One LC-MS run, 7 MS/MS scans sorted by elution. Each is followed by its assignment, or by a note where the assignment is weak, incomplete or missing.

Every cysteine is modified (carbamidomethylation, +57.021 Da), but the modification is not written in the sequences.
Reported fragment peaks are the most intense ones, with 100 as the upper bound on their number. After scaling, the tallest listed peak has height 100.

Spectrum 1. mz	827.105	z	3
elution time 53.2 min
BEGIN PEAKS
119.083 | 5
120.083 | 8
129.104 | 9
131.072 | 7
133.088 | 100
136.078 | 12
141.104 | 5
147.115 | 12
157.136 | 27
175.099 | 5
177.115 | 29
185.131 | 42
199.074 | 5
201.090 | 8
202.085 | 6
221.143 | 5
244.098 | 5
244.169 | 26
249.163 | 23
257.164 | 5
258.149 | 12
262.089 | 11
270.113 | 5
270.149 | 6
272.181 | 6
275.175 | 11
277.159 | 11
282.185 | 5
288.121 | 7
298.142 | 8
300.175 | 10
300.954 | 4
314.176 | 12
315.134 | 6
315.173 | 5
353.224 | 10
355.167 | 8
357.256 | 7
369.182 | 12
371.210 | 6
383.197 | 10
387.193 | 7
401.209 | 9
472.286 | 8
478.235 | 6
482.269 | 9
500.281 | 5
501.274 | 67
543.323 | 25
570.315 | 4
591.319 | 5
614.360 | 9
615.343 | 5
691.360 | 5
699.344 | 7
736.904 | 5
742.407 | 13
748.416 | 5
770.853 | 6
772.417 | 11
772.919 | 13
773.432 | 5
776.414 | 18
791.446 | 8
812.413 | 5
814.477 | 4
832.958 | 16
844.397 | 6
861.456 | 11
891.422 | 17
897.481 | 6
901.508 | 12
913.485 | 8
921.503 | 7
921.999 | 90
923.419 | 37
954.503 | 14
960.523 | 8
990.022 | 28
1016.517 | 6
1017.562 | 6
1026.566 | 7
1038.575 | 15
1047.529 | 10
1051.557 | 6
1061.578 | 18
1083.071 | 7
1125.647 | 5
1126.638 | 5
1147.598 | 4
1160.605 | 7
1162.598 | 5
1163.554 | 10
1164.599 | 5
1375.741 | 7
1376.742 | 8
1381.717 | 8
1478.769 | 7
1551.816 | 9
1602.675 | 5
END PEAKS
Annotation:
y1 +K 147.12
y2 +Q 275.18
y4 +PE 501.27
y5 +L 614.36
y7 +SL 814.48
y8 +S 901.51
y9 +H 1038.58
y12 +DEV 1381.72
y12²⁺ 691.36
y14 +GI 1551.82
y14²⁺ 776.41
y15²⁺ +L 832.96
y16²⁺ +E 897.48
y17²⁺ +N 954.50
y18²⁺ +A 990.02
y20²⁺ +SV 1083.07
y21²⁺ +E 1147.60
b2 +IA 185.13
b3 +E 314.18
b4 +S 401.21
b5 +V 500.28
y1-H2O 129.10
y2-H2O 257.16
y2-NH3 258.15
y3-NH3 387.19
b4-H2O 383.20
b5-H2O 482.27
a2 157.14
a5 472.29
AES-H2O internal 270.11
AES internal 288.12
ANE internal 315.13
PEQ internal 355.17
Assignment: IAESVANELGIDEVHSSLLPEQK as its M+1 isotope, probability 99%

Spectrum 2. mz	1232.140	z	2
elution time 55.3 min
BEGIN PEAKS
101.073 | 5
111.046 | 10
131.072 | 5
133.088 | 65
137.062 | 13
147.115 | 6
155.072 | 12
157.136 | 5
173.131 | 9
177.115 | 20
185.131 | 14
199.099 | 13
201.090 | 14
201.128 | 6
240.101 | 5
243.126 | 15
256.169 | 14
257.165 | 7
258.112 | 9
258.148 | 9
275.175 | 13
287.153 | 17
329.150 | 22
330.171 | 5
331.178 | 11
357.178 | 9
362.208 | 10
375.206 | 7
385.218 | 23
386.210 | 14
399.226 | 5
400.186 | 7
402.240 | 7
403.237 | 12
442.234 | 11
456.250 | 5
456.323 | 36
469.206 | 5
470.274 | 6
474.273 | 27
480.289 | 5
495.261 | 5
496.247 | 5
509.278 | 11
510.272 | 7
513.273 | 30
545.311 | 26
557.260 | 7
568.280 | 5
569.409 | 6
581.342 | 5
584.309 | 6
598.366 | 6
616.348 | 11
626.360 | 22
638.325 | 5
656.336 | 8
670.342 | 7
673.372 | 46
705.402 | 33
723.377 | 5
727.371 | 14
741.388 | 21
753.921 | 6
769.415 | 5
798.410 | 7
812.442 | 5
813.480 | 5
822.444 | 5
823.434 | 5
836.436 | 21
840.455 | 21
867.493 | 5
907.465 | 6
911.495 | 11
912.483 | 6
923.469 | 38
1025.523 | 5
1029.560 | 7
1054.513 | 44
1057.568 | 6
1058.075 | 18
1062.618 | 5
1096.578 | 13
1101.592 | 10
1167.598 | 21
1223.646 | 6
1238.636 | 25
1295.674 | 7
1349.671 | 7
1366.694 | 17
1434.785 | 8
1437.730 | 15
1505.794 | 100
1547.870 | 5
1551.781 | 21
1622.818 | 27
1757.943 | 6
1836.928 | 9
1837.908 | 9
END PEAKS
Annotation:
y1 +K 147.12
y2 +Q 275.18
y3 +Q 403.24
y4 +A 474.27
y5 +A 545.31
y6 +A 616.35
y7 +G 673.37
y8 +Y 836.44
y9 +S 923.47
y10 +M 1054.51
y11 +I 1167.60
y12 +A 1238.64
y13 +Q 1366.69
y14 +A 1437.73
y15 +N 1551.78
y16 +A 1622.82
y18 +DV 1836.93
b2 +AL 185.13
b3 +A 256.17
b5 +EQ 513.27
b6 +I 626.36
b7 +D 741.39
b8 +V 840.46
b9 +A 911.50
b11 +NA 1096.58
b13 +QA 1295.67
y2-H2O 257.17
y2-NH3 258.15
y3-NH3 386.21
y13-NH3 1349.67
b5-H2O 495.26
b5-NH3 496.25
b7-H2O 723.38
b8-H2O 822.44
b8-NH3 823.43
a2 157.14
a6 598.37
AE internal 201.09
EQ-H2O internal 240.10
EQ internal 258.11
AEQ internal 329.15
IDVA internal 399.23
DVAN internal 400.19
LAEQ internal 442.23
QIDV internal 456.25
Q immonium 101.07
Assignment: ALAEQIDVANAQAIMSYGAAAQQK as its M+1 isotope, probability 99%

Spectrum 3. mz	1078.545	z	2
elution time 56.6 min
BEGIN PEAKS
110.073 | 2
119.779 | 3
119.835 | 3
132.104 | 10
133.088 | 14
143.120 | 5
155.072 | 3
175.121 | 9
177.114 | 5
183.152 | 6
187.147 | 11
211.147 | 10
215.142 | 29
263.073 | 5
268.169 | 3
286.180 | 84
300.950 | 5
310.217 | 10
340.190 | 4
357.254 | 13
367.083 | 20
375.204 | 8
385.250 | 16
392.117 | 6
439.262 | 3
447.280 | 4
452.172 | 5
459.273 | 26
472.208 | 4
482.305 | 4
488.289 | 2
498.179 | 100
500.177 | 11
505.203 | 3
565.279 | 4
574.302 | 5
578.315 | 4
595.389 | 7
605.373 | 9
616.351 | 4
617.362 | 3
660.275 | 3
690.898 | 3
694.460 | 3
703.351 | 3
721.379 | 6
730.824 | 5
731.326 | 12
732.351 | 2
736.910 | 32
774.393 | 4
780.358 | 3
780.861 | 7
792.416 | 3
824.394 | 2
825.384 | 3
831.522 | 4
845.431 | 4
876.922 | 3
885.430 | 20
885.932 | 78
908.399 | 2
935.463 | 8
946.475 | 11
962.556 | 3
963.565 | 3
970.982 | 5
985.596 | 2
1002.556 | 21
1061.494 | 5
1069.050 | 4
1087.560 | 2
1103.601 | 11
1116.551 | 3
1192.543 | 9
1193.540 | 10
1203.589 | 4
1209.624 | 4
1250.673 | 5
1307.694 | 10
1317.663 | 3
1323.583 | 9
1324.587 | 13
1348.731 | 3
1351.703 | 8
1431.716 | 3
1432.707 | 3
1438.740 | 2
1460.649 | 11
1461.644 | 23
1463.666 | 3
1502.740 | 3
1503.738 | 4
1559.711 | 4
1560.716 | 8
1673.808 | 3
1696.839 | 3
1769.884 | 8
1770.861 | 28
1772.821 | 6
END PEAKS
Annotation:
y1 +R 175.12
y4 +GNI 459.27
y5 +D 574.30
y6 +E 703.35
y7 +A 774.39
y8 +A 845.43
y9 +T 946.48
y10 +D 1061.49
y11 +M 1192.54
y12 +M 1323.58
y13 +H 1460.65
y13²⁺ 730.82
y14 +V 1559.71
y14²⁺ 780.36
y16²⁺ +PI 885.43
b2 +TL 215.14
b3 +A 286.18
b4 +V 385.25
b5 +P 482.31
b6 +I 595.39
b7 +V 694.46
b8 +H 831.52
b9 +M 962.56
b17²⁺ 876.92
b3-H2O 268.17
a2 187.15
a4 357.25
precursor-NH3²⁺ 1069.05
VPI internal 310.22
PIVH internal 447.28
PIVHM internal 578.32
H immonium 110.07
y13²⁺+i 731.33
y14²⁺+i 780.86
y16²⁺+i 885.93
b9+i 963.57
y11+i 1193.54
y12+i 1324.59
y13+i 1461.64
y14+i 1560.72
Assignment: TLAVPIVHMMDTAAEDGNIR as its M+2 isotope, probability 90%

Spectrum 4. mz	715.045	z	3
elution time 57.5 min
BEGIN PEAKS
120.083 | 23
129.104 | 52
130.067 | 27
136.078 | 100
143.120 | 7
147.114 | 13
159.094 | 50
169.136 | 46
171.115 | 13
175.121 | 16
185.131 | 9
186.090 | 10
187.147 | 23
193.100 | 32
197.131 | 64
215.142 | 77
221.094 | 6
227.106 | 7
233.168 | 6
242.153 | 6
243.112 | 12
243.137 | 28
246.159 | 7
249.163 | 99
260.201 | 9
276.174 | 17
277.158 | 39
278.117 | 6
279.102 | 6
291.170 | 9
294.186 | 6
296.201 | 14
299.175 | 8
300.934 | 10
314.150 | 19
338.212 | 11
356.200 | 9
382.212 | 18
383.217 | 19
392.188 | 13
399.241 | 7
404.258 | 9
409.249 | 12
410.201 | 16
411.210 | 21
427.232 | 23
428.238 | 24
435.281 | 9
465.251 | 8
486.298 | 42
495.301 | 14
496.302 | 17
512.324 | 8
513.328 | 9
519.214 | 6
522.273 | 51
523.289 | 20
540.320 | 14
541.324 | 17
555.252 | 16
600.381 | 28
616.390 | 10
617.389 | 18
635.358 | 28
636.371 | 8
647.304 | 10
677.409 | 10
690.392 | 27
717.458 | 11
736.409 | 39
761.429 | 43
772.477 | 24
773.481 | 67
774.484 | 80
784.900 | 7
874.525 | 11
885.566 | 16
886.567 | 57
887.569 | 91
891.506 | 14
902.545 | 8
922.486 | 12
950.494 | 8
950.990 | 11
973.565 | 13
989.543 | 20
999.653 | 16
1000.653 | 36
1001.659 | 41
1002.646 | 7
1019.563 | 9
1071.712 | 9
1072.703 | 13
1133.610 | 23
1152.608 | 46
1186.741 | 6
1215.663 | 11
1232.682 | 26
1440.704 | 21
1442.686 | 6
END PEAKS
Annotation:
y1 +K 147.11
y2 +F 294.19
y4 +GN 465.25
y5 +G 522.27
y6 +I 635.36
y7 +T 736.41
y8 +W 922.49
y12 1440.70
y13²⁺ +K 784.90
y16²⁺ +IAF 950.49
b2 +EI 243.14
y1-H2O 129.10
y2-H2O 276.17
y2-NH3 277.16
b3-H2O 338.21
b4-H2O 409.25
a2 215.14
PEEY internal 519.21
F immonium 120.08
Y immonium 136.08
W immonium 159.09
y16²⁺+i 950.99
Assignment: EIIAFKPEEYWTIGGNFK as its M+1 isotope, probability 99%

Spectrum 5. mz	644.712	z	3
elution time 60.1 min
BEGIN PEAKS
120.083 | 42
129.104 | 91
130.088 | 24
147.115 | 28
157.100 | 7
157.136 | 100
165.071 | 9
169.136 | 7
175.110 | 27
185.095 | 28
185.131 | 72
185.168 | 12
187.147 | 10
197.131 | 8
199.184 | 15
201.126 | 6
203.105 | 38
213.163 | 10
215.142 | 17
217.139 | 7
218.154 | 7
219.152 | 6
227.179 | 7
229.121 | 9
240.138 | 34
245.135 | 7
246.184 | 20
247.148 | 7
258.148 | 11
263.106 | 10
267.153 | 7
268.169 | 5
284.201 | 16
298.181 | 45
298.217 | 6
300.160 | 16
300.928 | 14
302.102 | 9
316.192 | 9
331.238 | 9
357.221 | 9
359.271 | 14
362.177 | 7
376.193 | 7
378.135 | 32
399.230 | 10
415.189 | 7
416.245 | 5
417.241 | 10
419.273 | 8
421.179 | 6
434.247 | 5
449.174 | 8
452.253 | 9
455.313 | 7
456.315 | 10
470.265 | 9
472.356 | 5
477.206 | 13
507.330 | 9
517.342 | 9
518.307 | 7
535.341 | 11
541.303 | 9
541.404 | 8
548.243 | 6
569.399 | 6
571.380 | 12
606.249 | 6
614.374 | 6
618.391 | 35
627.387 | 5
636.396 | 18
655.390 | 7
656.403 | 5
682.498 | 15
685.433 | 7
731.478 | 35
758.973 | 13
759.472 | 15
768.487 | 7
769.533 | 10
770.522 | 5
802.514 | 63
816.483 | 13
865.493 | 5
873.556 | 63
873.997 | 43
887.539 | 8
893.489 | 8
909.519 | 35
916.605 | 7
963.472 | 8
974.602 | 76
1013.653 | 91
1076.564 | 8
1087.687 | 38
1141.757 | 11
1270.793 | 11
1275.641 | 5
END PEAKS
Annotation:
y1 +K 147.12
y2 +V 246.18
y3 +L 359.27
y4 +L 472.36
y6 +PL 682.50
y7 +S 769.53
y8 +F 916.61
y9 +P 1013.65
y9²⁺ 507.33
y10 +K 1141.76
y10²⁺ 571.38
y11 +E 1270.79
y12²⁺ +V 685.43
y13²⁺ +F 758.97
y14²⁺ +D 816.48
y15²⁺ +D 874.00
y16²⁺ +A 909.52
b2 +LA 185.13
b3 +D 300.16
b4 +D 415.19
y1-H2O 129.10
y1-NH3 130.09
y11-NH3²⁺ 627.39
y15-NH3²⁺ 865.49
a2 157.14
SPL internal 298.18
ADD internal 302.10
VEK internal 357.22
DFV internal 362.18
FVE internal 376.19
DDF internal 378.14
ADDF internal 449.17
DDFV internal 477.21
PFSPLL internal 655.39
F immonium 120.08
y13²⁺+i 759.47
Assignment: LADDFVEKPFSPLLLVK as its M+1 isotope, probability 99%

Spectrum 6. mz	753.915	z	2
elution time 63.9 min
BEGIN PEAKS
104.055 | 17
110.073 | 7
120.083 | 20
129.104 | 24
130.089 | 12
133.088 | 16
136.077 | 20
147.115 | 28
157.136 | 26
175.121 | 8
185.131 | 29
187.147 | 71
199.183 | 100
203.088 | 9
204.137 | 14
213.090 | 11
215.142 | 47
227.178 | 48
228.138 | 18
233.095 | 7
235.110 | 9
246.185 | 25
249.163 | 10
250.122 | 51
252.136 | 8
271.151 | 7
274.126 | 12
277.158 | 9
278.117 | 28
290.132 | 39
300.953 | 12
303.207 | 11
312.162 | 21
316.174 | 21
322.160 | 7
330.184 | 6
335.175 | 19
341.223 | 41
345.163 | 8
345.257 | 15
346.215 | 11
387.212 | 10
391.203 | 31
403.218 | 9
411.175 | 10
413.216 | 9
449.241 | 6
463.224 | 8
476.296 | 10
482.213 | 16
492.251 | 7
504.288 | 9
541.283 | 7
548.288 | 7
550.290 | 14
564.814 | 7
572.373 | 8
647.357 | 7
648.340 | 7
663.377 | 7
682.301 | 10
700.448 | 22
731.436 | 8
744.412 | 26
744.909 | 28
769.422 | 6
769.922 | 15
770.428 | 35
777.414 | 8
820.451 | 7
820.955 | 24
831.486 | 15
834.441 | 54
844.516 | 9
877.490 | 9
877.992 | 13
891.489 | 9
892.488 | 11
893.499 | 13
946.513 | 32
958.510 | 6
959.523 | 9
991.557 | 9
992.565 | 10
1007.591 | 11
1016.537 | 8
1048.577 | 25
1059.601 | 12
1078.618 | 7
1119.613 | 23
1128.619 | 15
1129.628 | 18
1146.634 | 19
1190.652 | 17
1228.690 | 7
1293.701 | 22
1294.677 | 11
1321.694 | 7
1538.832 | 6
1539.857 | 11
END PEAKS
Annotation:
y1 +K 147.12
y2 +G 204.14
y3 +V 303.21
y7 731.44
y8 +L 844.52
y9 +Y 1007.59
y9²⁺ 504.29
y10 +A 1078.62
y1-H2O 129.10
y1-NH3 130.09
b4-NH3 411.18
b5-NH3 482.21
precursor-H2O²⁺ 744.41
precursor-NH3²⁺ 744.91
M immonium 104.06
Y immonium 136.08
Assignment: QPAMAYLLESVVGK as its M+1 isotope, probability 55%; Q[+0.9840]PAMAYLLESVVGK, probability 10%
Either deamidation, or the instrument picked a heavier isotope.

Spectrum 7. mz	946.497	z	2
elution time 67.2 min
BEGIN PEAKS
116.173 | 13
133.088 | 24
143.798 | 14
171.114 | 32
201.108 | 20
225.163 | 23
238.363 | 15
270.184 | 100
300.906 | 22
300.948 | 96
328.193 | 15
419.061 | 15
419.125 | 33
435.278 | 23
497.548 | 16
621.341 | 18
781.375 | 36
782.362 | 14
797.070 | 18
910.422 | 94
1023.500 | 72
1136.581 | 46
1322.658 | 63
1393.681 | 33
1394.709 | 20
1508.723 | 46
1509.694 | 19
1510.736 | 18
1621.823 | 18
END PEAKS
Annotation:
y3 +FLR 435.28
y5 +AD 621.34
y6 +C 781.38
y7 +E 910.42
y8 +I 1023.50
y9 +L 1136.58
y11 +GE 1322.66
y12 +A 1393.68
y13 +D 1508.72
y14 +L 1621.82
b2 +GL 171.11
b3 +V 270.18
Assignment: GLVLDAGELIECADFLR as its M+1 isotope, probability 99%

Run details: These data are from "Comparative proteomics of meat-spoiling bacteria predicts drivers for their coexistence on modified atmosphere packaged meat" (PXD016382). Sample details: material: bacterial cells; medium: meat simulation medium; time: exponential growth phase. Protease for the digest: trypsin. The spectra come from Q Exactive HF-X, and fragmentation was by HCD.